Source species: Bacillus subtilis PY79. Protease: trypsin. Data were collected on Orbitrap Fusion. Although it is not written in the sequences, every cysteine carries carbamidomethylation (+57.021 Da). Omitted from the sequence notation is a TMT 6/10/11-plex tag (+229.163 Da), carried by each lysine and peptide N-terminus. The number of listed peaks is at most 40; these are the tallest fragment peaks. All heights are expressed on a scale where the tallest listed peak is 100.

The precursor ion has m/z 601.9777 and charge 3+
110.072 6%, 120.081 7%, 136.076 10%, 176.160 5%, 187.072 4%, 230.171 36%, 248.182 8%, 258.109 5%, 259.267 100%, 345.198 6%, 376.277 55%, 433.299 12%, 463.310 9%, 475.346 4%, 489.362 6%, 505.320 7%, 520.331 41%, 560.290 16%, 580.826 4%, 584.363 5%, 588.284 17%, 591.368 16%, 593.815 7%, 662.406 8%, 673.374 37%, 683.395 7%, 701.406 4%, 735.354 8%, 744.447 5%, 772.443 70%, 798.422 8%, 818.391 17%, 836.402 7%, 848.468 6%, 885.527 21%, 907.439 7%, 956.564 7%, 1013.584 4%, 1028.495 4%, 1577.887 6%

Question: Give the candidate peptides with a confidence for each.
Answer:
- N[+0.9840]AGDFTAVDYSGK (99%)

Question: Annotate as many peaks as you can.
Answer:
immonium F	120.081
immonium Y	136.076
tag ion	230.171
b1	345.198
y1	376.277
y2	433.299
y3	520.331
a4	560.290
b4	588.284
y4	683.395
b5	735.354
y5	798.422
b6-H2O	818.391
b6	836.402
b7	907.439